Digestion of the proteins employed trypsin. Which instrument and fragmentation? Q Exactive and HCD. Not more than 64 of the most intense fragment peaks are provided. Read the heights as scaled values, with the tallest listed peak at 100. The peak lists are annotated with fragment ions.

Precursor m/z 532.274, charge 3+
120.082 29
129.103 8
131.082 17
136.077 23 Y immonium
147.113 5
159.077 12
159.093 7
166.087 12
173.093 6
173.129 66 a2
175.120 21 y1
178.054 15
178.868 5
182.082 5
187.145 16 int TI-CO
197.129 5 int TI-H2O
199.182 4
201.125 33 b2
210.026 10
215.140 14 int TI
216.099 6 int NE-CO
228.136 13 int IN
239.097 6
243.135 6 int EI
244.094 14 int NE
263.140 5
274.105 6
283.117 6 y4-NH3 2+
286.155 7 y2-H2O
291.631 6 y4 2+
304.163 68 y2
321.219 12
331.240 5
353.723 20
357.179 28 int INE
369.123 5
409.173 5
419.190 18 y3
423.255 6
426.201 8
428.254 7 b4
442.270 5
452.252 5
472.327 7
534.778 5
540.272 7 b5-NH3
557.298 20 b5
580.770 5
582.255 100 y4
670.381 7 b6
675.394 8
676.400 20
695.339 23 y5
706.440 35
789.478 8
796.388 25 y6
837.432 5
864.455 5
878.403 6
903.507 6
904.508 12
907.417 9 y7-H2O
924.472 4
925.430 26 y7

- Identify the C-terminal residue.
  Arginine, R.

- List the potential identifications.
  #1 SLINEIETIYDER - 99%